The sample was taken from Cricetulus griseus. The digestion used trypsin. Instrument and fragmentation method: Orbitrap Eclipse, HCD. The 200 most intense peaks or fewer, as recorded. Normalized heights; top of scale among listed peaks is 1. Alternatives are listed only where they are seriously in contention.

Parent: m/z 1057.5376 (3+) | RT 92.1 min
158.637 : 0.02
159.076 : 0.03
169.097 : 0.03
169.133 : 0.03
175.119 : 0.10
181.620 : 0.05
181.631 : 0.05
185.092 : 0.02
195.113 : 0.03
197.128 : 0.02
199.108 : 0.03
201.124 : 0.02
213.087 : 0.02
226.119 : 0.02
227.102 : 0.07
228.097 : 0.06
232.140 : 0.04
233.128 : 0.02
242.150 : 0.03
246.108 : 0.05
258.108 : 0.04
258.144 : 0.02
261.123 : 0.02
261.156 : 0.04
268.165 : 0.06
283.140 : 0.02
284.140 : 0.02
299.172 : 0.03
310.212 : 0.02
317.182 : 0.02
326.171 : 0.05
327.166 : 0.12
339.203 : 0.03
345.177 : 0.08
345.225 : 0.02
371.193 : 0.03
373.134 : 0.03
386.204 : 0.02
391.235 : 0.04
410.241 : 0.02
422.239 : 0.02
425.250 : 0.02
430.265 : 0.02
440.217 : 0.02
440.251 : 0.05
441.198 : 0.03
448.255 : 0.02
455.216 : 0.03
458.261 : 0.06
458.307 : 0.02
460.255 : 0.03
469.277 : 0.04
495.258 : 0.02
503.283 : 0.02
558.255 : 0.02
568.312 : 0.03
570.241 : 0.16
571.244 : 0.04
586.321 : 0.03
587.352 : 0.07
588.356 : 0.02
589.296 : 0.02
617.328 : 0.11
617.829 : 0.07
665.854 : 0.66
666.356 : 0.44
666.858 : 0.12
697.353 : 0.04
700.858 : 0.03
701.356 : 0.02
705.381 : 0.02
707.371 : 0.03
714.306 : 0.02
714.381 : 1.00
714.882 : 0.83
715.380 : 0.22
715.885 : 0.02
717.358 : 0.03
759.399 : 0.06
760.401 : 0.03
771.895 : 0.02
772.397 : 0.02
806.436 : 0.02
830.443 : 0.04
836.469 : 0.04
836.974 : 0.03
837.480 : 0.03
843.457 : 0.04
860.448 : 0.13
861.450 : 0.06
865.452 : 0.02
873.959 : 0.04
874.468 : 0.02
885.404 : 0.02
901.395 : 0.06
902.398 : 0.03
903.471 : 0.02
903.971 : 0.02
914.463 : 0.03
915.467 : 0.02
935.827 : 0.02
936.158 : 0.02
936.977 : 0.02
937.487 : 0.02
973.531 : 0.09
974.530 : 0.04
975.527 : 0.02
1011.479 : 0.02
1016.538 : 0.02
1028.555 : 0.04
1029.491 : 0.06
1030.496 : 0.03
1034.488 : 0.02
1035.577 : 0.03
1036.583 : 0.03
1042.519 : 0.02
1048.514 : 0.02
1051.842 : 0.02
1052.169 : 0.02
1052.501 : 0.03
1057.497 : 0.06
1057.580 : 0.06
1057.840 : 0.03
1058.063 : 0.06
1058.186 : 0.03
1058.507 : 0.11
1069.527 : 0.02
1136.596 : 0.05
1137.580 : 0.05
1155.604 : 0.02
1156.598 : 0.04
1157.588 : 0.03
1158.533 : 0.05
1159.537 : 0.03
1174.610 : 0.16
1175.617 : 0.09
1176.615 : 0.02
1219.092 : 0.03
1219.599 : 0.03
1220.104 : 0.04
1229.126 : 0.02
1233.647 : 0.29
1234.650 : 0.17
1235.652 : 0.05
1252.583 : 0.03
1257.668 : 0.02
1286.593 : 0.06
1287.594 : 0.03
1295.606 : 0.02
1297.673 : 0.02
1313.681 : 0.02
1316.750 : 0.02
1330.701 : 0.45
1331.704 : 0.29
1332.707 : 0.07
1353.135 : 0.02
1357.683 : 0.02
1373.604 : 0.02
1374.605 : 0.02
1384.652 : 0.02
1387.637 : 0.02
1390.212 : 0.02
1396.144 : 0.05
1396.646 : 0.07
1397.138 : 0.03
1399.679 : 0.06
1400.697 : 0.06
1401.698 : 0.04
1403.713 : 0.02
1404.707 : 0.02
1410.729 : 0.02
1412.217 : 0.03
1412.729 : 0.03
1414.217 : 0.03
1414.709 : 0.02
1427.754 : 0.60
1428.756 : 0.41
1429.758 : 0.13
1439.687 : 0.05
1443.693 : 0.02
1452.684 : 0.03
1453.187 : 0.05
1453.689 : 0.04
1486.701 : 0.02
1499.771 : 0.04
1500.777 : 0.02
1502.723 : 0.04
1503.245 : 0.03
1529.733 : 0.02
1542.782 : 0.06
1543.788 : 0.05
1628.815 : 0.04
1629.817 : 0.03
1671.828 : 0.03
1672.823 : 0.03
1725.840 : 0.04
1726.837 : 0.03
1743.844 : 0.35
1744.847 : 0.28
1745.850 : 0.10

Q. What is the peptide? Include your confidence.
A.
- SASVLQEKPSFPEVEDPPPYLTGDELLGR (very high, 99%)

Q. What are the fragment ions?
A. 175.12 [y1], 232.14 [y2], 345.23 [y3], 458.31 [y4], 587.35 [y5], 759.40 [y7], 860.45 [y8], 973.53 [y9], 1136.60 [y10], 1233.65 [y11], 617.33 [y11^2], 1330.70 [y12], 665.85 [y12^2], 1427.75 [y13], 714.38 [y13^2], 1542.78 [y14], 771.90 [y14^2], 1671.83 [y15], 159.08 [b2], 246.11 [b3], 345.18 [b4], 458.26 [b5], 586.32 [b6], 843.46 [b8], 1174.61 [b11], 700.86 [b13^2], 1499.77 [b14], 1628.82 [b15], 1743.84 [b16], 1313.68 [y12-NH3], 1410.73 [y13-NH3], 705.38 [y13-H2O^2], 228.10 [b3-H2O], 327.17 [b4-H2O], 440.25 [b5-H2O], 568.31 [b6-H2O], 697.35 [b7-H2O], 1156.60 [b11-H2O], 1725.84 [b16-H2O], 317.18 [a4], 430.27 [a5], 185.09 [internal-PS], 195.11 [internal-PP], 199.11 [internal-PE-CO], 213.09 [internal-DP], 227.10 [internal-PE], 233.13 [internal-PY-CO], 242.15 [internal-LQ], 258.11 [internal-QE], 258.14 [internal-EK], 261.12 [internal-PY], 326.17 [internal-PEV], 371.19 [internal-LQE], 386.20 [internal-QEK], 441.20 [internal-VEDP], 455.22 [internal-PEVE], 460.26 [internal-KPSF], 558.26 [internal-PSFPE], 570.24 [internal-PEVED], 571.24 [internal-PEVED isotope], 588.36 [y5 isotope], 617.83 [y11^2 isotope], 666.36 [y12^2 isotope], 666.86 [y12^2 2nd isotope], 701.36 [b13^2 isotope], 714.88 [y13^2 isotope], 715.38 [y13^2 2nd isotope], 715.89 [y13^2 3rd isotope], 760.40 [y7 isotope], 772.40 [y14^2 isotope], 861.45 [y8 isotope], 974.53 [y9 isotope], 975.53 [y9 2nd isotope], 1175.62 [b11 isotope], 1176.62 [b11 2nd isotope], 1234.65 [y11 isotope], 1235.65 [y11 2nd isotope], 1331.70 [y12 isotope], 1332.71 [y12 2nd isotope], 1428.76 [y13 isotope], 1429.76 [y13 2nd isotope], 1500.78 [b14 isotope], 1543.79 [y14 isotope], 1629.82 [b15 isotope], 1672.82 [y15 isotope], 1726.84 [b16-H2O isotope], 1744.85 [b16 isotope], 1745.85 [b16 2nd isotope]

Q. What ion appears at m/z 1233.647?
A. m/z 1233.647 is y11: the last 11 residues (PYLTGDELLGR), charge 1+.

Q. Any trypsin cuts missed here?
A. No.

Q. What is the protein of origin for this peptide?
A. Mitochondrial tRNA methylthiotransferase CDK5RAP1 (H671_6g15521, A0A061I2F2), residues 72 to 100 (shared; other genes: 1).